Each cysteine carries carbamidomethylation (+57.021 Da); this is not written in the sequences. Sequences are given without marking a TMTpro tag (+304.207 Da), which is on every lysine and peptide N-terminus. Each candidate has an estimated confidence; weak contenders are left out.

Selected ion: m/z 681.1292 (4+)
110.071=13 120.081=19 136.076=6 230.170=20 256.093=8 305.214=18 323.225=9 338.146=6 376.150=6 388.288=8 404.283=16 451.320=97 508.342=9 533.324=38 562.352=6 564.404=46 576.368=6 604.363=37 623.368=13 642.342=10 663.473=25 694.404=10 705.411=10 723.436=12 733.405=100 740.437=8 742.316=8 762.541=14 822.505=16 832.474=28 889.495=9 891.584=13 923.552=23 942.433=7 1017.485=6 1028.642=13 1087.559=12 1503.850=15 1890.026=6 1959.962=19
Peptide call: VEAEVGESLFQEAHEVVLK, probability 99%
Modified residues: only the fixed ones
Elemental formula: C110[13C]14H199N25[15N]4O38
Theoretical neutral mass: 2720.4882 Da
Precursor mass error: -0.2 ppm
Cleavages seen: 13 of 18
Species: Mus musculus
Neutral mass: 2720.488 Da
Labelled peaks:
- 451.320: y1 +K
- 564.404: y2 +L
- 663.473: y3 +V
- 762.541: y4 +V
- 891.584: y5 +E
- 1028.642: y6 +H
- 1503.850: y10
- 1890.026: y14
- 404.283: b1 +V
- 533.324: b2 +E
- 604.363: b3 +A
- 733.405: b4 +E
- 832.474: b5 +V
- 889.495: b6 +G
- 1959.962: b15
- 1087.559: b8-H2O
- 576.368: a3
- 705.411: a4
- 338.146: internal EAH
- 110.071: immonium H
- 120.081: immonium F
- 305.214: tag ion

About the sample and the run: The sample under study is from Mus musculus. Sample conditions: material: chondrocytes; extract: total protein (unenriched); fraction: 08. The proteins underwent trypsin digestion. Acquisition instrument: Orbitrap Fusion Lumos.